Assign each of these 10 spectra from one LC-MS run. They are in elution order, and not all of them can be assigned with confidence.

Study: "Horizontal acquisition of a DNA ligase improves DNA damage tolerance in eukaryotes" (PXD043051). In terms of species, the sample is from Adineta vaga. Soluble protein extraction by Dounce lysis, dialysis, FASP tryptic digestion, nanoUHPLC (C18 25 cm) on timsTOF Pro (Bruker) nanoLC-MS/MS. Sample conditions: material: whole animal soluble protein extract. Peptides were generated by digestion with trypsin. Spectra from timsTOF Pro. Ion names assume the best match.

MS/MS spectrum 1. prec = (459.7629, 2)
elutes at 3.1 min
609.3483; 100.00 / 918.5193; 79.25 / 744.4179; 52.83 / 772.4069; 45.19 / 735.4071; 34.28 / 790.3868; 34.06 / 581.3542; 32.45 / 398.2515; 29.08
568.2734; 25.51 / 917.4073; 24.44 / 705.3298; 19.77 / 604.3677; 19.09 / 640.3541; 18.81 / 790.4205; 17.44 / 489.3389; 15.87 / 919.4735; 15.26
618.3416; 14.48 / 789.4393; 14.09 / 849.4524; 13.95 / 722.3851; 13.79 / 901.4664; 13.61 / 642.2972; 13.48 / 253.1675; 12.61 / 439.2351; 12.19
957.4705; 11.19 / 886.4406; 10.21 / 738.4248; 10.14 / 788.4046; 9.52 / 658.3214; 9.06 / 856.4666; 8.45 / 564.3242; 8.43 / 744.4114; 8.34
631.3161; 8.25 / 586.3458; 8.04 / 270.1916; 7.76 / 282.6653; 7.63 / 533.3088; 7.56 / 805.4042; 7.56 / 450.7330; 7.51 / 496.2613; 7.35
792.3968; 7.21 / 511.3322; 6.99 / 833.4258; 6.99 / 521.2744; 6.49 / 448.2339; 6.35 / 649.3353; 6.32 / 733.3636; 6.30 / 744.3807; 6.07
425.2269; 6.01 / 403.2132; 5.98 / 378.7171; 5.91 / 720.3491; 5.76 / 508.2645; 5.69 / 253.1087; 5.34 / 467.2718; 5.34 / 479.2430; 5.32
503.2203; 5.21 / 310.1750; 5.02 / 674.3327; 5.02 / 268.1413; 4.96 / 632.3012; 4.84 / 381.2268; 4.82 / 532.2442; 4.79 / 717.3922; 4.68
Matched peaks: 310.1750 (y2 +YK), 521.2744 (y4 +PN), 649.3353 (y5 +Q), 403.2132 (y6^2 +R), 270.1916 (b2 +LR), 398.2515 (b3 +Q), 609.3483 (b5 +PN), 772.4069 (b6 +Y), 632.3012 (y5-17), 788.4046 (y6-17), 253.1675 (b2-17), 381.2268 (b3-17), 581.3542 (a5), 744.4114 (a6), 918.5193 (precursor), 496.2613 (internal RQPN), 503.2203 (internal QPNY)
Call: LRQPNYK
Confidence in the match: medium, 80%
Precursor neutral mass: 917.511 Da

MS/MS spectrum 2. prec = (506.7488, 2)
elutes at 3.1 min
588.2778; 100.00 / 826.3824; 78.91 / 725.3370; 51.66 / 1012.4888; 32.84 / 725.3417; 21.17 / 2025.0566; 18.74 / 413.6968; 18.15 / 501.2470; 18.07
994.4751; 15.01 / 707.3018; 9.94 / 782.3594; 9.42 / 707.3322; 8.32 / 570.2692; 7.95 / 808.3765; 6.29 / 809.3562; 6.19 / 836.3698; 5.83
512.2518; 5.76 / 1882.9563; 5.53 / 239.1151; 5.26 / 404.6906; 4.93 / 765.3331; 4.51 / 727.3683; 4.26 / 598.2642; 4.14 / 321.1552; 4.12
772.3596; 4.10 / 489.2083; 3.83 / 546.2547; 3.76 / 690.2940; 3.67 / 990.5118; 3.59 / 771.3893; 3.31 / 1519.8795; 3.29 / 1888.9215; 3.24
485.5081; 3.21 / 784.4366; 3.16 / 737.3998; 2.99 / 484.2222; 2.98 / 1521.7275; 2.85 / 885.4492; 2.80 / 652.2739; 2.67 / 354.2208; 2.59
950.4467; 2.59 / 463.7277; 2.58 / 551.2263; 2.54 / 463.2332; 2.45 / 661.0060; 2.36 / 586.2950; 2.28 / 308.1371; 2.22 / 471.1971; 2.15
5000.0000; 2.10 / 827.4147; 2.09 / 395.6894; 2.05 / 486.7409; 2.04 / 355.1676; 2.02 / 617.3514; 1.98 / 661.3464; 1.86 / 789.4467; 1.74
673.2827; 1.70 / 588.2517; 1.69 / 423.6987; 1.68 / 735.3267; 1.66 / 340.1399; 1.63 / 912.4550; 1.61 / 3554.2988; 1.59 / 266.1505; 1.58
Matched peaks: 501.2470 (y3 +YYR), 588.2778 (y4 +S), 725.3370 (y5 +H), 826.3824 (y6 +T), 413.6968 (y6^2), 463.2332 (y7^2 +V), 512.2518 (b5), 321.1552 (y2-17), 484.2222 (y3-17), 570.2692 (y4-18), 707.3322 (y5-18), 808.3765 (y6-18), 809.3562 (y6-17), 404.6906 (y6-18^2), 1012.4888 (precursor), 239.1151 (internal TH), 489.2083 (internal THSY), 551.2263 (internal HSYY)
Call: SVTHSYYR
Confidence in the match: fairly high, 95%
Mass error: +5.6 ppm
Share of listed intensity explained: 66%
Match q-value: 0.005
Precursor neutral mass: 1011.483 Da

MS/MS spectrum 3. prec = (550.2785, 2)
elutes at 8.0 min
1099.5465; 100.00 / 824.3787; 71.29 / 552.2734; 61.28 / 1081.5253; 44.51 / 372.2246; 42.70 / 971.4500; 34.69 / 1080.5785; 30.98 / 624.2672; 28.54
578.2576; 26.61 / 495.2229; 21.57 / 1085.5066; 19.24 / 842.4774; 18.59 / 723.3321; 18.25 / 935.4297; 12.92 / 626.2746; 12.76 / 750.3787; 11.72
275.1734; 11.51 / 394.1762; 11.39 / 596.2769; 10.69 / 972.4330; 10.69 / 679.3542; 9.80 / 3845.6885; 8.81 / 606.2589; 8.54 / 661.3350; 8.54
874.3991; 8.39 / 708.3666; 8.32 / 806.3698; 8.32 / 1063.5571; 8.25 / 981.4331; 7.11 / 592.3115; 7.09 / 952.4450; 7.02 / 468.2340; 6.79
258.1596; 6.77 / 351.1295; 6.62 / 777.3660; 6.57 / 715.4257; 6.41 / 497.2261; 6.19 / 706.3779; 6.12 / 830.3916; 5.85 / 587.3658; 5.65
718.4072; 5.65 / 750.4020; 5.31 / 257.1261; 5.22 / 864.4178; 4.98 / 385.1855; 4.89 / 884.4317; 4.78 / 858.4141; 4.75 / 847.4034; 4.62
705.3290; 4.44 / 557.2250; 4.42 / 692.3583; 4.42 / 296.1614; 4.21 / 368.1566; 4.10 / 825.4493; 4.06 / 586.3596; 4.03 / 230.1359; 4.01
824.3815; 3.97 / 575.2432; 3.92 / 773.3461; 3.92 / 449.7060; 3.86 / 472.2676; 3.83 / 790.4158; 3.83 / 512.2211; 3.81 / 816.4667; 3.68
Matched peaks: 394.1762 (y3 +C(cam)SK), 495.2229 (y4 +T), 624.2672 (y5 +E), 723.3321 (y6 +V), 824.3815 (y7 +T), 971.4500 (y8 +F), 706.3779 (b6), 606.2589 (y5-18), 705.3290 (y6-18), 806.3698 (y7-18), 258.1596 (b2-18), 230.1359 (b4-17^2), 935.4297 (b8-18), 1099.5465 (precursor)
Call: KFTVETC(cam)SK
Confidence in the match: high, 99%
Mass error: +4.1 ppm
Share of listed intensity explained: 32%
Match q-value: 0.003
Precursor neutral mass: 1098.542 Da

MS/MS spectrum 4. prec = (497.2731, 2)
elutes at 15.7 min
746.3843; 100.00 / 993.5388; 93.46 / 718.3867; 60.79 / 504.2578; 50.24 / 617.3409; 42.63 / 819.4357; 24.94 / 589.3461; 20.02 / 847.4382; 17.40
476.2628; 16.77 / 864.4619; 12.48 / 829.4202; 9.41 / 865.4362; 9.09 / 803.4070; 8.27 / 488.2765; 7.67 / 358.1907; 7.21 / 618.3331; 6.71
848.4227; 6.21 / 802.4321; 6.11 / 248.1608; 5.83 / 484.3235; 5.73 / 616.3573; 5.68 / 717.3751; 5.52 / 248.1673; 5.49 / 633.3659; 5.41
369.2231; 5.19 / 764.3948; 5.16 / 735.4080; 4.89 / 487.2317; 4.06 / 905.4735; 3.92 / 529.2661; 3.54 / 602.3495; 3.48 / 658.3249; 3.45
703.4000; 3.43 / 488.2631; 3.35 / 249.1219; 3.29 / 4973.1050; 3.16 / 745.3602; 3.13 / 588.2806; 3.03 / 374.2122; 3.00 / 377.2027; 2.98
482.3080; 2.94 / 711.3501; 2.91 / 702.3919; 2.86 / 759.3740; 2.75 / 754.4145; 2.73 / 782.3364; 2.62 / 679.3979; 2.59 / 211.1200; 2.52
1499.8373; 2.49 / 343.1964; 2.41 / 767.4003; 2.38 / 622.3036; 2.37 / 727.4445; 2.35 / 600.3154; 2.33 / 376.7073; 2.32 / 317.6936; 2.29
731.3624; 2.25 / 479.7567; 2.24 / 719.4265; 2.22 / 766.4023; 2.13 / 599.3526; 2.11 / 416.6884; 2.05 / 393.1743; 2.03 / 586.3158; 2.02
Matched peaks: 248.1608 (y2 +TK), 377.2027 (y3 +E), 766.4023 (y6 +FEI), 504.2578 (b4), 617.3409 (b5 +I), 746.3843 (b6 +E), 847.4382 (b7 +T), 905.4735 (y7-17), 211.1200 (b2-17), 358.1907 (b3-17), 487.2317 (b4-17), 600.3154 (b5-17), 829.4202 (b7-18), 476.2628 (a4), 589.3461 (a5), 718.3867 (a6), 819.4357 (a7), 488.2631 (precursor-18^2), 993.5388 (precursor)
Call: ARFEIETK
Confidence in the match: fairly high, 85%
Mass error: +2.6 ppm
Share of listed intensity explained: 72%
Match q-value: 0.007
Precursor neutral mass: 992.532 Da

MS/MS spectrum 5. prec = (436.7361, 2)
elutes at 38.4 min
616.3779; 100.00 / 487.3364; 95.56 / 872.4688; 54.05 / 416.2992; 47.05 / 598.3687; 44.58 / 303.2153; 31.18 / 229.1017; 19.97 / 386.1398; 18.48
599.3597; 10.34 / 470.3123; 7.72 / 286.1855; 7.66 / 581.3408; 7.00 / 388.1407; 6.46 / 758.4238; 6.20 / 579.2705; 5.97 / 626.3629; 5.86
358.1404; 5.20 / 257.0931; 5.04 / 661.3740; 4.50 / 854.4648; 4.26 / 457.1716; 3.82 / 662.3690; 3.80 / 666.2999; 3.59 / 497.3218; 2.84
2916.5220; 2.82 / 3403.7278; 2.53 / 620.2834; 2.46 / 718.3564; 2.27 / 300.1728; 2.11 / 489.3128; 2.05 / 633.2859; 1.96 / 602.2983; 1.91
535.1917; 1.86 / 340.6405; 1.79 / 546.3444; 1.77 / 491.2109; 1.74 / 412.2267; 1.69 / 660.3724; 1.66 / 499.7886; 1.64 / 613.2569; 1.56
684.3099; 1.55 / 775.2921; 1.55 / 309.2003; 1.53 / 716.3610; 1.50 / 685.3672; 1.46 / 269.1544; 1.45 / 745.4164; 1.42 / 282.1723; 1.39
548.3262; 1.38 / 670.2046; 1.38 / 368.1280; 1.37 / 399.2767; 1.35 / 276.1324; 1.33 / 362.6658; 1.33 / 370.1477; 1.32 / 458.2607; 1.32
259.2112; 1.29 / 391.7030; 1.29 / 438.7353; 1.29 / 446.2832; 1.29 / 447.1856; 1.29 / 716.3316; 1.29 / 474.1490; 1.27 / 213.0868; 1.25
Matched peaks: none made
Call: unassigned
Precursor neutral mass: 871.458 Da

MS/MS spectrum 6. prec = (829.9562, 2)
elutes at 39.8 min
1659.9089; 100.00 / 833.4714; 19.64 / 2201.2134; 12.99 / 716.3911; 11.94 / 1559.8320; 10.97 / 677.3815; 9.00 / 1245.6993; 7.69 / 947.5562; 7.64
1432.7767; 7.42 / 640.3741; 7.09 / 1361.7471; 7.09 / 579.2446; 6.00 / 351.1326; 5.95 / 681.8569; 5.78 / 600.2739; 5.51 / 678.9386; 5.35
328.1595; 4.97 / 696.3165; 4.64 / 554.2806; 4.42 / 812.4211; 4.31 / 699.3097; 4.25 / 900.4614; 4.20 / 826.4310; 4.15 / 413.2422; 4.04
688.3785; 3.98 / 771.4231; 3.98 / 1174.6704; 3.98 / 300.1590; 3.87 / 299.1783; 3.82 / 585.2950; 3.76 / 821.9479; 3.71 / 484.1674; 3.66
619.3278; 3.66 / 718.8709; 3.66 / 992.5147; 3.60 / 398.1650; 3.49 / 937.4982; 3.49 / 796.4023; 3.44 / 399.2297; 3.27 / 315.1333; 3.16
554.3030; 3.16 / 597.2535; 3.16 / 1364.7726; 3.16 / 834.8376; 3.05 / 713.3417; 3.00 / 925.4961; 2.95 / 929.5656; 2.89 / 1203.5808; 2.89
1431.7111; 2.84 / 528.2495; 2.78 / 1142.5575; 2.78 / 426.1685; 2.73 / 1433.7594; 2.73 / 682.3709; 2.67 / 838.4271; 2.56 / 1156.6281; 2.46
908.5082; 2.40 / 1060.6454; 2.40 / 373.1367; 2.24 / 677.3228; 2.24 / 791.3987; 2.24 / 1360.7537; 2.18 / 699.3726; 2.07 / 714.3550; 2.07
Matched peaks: 677.3815 (y6), 833.4714 (y8 +VG), 1174.6704 (y11 +DLL), 1245.6993 (y12 +A), 1360.7537 (y13 +D), 716.3911 (y14^2 +A), 1559.8320 (y15 +Q), 600.2739 (b6), 713.3417 (b7 +L), 826.4310 (b8 +L), 925.4961 (b9 +V), 771.4231 (y15-18^2), 696.3165 (b7-17), 373.1367 (internal ADAD), 413.2422 (internal ADLL)
Call: VQADADLLVGATTEKK
Confidence in the match: high, 99%
Mass error: +5.5 ppm
Share of listed intensity explained: 25%
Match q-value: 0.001
Precursor neutral mass: 1657.898 Da

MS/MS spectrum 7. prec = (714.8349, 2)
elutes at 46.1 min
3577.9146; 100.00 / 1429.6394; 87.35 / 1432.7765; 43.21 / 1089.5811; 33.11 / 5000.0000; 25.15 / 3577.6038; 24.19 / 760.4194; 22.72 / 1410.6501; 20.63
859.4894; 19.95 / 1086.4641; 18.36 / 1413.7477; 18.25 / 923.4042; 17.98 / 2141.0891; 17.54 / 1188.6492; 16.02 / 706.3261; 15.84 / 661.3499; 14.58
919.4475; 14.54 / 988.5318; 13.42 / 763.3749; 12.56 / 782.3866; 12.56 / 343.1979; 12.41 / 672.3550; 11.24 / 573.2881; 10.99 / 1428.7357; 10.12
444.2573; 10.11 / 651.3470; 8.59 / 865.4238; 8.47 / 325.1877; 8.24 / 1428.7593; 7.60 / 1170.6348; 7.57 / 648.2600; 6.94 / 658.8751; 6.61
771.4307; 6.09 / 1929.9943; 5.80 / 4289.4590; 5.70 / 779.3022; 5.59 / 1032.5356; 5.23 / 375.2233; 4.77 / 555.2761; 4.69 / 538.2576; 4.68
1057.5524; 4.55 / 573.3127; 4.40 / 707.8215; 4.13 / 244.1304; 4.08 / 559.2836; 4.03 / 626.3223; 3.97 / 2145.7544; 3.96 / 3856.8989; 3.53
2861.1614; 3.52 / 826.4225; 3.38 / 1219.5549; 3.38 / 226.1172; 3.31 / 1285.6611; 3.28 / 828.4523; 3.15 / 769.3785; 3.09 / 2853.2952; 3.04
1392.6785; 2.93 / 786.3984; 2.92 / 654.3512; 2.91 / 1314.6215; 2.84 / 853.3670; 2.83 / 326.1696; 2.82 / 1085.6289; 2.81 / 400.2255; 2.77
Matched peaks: 444.2573 (y4), 559.2836 (y5 +D), 763.3749 (y7 +GF), 923.4042 (y8 +C(cam)), 1086.4641 (y9 +Y), 343.1979 (b3 +QTI), 325.1877 (b3-18), 326.1696 (b3-17), 706.3261 (precursor-17^2)
Call: QTIYC(cam)GFDPTAR
Confidence in the match: fairly high, 90%
Mass error: +3.4 ppm
Share of listed intensity explained: 13%
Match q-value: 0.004
Precursor neutral mass: 1427.655 Da

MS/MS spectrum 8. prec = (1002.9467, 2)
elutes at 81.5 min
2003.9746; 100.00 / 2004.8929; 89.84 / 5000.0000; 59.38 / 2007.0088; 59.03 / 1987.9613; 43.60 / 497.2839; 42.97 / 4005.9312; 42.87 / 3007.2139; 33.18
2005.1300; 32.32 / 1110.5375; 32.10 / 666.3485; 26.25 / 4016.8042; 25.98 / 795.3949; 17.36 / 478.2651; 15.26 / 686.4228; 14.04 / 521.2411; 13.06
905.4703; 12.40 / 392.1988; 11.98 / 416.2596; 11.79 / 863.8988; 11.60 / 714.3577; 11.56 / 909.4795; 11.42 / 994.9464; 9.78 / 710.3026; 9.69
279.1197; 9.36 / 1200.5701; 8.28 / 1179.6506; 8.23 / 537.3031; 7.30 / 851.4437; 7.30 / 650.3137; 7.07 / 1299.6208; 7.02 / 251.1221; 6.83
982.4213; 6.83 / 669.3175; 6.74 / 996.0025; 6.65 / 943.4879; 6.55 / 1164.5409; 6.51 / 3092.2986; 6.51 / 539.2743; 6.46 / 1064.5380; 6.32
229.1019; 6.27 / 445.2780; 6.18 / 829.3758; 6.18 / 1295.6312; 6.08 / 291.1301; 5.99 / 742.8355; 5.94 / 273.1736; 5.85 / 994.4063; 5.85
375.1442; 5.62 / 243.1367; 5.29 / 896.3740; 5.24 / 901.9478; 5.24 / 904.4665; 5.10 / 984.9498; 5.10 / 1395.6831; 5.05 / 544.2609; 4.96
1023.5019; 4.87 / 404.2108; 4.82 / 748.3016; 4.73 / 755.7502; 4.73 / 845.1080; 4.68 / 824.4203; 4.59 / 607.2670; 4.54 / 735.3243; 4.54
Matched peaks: 537.3031 (y4), 666.3485 (y5 +E), 795.3949 (y6 +E), 1023.5019 (y8 +DI), 1110.5375 (y9 +S), 982.4213 (b8)
Call: YM(ox)IEQDVSDIEENYLK
Confidence in the match: medium, 65%
Precursor neutral mass: 2003.879 Da

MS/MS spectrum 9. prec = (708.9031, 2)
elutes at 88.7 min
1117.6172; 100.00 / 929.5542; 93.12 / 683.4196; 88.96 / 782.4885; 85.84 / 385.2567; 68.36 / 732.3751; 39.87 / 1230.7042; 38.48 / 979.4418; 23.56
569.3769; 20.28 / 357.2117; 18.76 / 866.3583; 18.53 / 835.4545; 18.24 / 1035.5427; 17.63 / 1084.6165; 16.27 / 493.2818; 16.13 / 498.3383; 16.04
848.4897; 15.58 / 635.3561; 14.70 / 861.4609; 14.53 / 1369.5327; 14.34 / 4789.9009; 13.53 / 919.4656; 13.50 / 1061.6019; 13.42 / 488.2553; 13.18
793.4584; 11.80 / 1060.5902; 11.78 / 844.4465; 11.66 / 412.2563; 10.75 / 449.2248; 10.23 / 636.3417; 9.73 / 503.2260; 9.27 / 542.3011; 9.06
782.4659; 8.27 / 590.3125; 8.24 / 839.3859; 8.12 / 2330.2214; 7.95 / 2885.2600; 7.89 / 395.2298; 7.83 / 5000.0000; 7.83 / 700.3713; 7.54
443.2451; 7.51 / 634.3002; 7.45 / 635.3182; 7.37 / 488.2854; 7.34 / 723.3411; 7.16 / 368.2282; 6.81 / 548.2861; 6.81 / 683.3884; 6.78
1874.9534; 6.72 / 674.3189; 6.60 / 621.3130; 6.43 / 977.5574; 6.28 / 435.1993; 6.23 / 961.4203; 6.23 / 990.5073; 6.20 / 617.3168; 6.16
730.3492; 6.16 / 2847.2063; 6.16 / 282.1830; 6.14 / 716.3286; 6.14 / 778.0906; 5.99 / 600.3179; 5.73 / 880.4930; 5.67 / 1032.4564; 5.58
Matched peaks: 385.2567 (y3 +PLR), 498.3383 (y4 +I), 569.3769 (y5 +A), 683.4196 (y6 +N), 782.4885 (y7 +V), 929.5542 (y8 +F), 1060.5902 (y9 +M), 1117.6172 (y10 +G), 1230.7042 (y11 +I), 357.2117 (b4), 488.2553 (b5 +M), 635.3182 (b6 +F), 919.4656 (b9 +VNA), 368.2282 (y3-17), 282.1830 (b3-18), 617.3168 (b6-18), 449.2248 (internal IGMF), 1061.6019 (y9 iso1)
Call: SVIGMFVNAIPLR
Confidence in the match: fairly high, 95%
Mass error: -3.0 ppm
Share of listed intensity explained: 56%
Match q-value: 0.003
Precursor neutral mass: 1415.792 Da

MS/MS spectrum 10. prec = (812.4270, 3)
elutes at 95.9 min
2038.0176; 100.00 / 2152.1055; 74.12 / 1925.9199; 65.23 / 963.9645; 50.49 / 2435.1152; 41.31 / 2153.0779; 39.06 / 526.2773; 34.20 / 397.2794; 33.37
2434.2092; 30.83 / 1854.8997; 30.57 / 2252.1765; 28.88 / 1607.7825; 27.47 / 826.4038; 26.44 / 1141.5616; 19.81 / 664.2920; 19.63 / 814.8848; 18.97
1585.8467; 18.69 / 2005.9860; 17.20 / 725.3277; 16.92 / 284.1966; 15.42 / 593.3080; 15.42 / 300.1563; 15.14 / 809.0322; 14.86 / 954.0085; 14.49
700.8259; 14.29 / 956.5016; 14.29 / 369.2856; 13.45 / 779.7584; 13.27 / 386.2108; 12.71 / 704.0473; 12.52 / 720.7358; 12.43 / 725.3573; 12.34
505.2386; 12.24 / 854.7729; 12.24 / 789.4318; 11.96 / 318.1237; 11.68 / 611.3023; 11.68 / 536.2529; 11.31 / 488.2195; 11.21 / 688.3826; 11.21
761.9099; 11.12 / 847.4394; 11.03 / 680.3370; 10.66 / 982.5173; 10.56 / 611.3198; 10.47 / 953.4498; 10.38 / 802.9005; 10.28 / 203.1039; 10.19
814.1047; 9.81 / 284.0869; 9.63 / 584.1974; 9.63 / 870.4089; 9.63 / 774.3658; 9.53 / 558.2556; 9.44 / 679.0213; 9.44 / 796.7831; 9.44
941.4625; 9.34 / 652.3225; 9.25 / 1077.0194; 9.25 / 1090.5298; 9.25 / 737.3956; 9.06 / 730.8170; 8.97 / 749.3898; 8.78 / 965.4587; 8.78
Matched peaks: 386.2108 (y4), 725.3277 (y7 +DSH), 700.8259 (y13^2), 1854.8997 (y17), 1925.9199 (y18 +A), 2152.1055 (y20 +LI), 284.1966 (b3 +ALV), 397.2794 (b4 +L), 369.2856 (a4)
Call: ALVLIAGFIHDVSNFIDSHPGGR
Confidence in the match: low, 40%
Precursor neutral mass: 2434.259 Da